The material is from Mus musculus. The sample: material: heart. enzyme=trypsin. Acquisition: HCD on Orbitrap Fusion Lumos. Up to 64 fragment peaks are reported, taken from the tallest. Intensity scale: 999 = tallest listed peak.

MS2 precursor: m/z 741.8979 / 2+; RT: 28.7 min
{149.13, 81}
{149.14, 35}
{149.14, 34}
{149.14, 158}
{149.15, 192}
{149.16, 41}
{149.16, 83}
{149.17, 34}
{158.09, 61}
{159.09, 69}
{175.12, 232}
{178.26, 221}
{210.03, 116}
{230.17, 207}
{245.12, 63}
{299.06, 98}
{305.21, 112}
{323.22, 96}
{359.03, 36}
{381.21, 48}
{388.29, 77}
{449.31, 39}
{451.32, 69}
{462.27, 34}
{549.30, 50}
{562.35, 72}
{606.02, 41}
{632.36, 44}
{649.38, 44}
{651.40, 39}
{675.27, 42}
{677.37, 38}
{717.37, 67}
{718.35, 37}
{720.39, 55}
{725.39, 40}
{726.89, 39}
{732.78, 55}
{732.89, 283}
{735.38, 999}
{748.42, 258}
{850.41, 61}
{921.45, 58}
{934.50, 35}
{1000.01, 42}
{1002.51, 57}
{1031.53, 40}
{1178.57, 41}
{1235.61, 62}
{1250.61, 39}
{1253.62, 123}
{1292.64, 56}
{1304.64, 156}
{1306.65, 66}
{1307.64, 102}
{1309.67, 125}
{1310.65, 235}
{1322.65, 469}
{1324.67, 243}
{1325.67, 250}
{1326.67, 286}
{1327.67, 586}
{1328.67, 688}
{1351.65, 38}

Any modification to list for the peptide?
Modified: yes (a TMTpro tag on K2).

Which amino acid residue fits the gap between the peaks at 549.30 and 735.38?
The separation is 186.08, consistent with tryptophan (W) at residue mass 186.08.

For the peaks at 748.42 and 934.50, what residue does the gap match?
They sit 186.08 apart, and that matches tryptophan (W) (residue mass 186.08).

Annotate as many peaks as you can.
[(158.09, "y1-NH3"), (159.09, "immonium W"), (175.12, "y1"), (245.12, "y2-NH3"), (305.21, "tag ion"), (462.27, "y4"), (549.30, "y5"), (562.35, "b2"), (677.37, "y9++"), (717.37, "y6-H2O"), (718.35, "y6-NH3"), (732.89, "p-H2O++"), (735.38, "y6"), (748.42, "b4"), (850.41, "y7"), (921.45, "y8"), (934.50, "b5")]

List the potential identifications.
EK[TMTpro]ADWSSLSR, probability 99%

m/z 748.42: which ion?
The identity of the m/z 748.42 peak is b4: the first 4 residues (EKAD), charge 1+.

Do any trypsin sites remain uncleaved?
No cut occurred after K2, so the count is 1.